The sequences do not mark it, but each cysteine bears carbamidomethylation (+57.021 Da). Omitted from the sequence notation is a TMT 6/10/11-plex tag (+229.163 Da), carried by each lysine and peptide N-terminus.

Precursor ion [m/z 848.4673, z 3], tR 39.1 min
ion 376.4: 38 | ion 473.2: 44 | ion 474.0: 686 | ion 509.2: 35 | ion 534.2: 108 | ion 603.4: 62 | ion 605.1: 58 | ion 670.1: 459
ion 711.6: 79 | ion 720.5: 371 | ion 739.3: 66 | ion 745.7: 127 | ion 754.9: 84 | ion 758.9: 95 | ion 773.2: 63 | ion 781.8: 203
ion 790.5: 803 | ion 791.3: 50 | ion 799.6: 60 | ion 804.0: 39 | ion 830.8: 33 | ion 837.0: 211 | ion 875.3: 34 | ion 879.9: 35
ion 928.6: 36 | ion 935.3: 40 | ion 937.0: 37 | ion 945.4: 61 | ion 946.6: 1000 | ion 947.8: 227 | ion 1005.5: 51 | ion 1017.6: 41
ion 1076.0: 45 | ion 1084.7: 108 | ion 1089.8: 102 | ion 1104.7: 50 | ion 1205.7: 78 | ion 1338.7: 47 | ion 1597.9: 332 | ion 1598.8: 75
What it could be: {"PLEGLSNGNNITSAPPFASAK": 0.90}
Modifications: only the fixed ones
Chemical formula: C107[13C]8H185N27[15N]2O35
Calculated monoisotopic mass: 2542.3797 Da
Precursor error: +0.1 ppm
Explained intensity: 74%
Protein's organism: Homo sapiens
Measured neutral mass: 2542.380 Da
Order not fixed by the main ion series: P1-L5, S6-I11, P15-A18, S19-A20
Explained peaks: y1 = 376.4, y3 = 534.2, y7 = 946.6, y7++ = 474.0, y8 = 1017.6, y8++ = 509.2, y9 = 1104.7, y10 = 1205.7, y10++ = 603.4, b5 = 739.3, b11 = 1338.7, b11++ = 670.1, b12++ = 720.5, b14 = 1597.9, b14++ = 799.6, b18++ = 1005.5, b20++ = 1084.7, y7-H2O = 928.6, b13-H2O++ = 754.9, b14-H2O++ = 790.5, b14 13C = 1598.8

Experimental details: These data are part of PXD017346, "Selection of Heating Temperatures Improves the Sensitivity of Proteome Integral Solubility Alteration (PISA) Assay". The sample derives from Homo sapiens. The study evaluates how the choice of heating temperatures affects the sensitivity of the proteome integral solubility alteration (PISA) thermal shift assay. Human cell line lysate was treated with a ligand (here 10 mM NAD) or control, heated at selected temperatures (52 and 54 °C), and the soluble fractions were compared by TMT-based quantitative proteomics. Experimental condition: material: cell line lysate. Cleavage enzyme: trypsin. These are CID spectra acquired on Orbitrap Fusion. Fragments were measured at unit resolution, so match them within 0.5 m/z.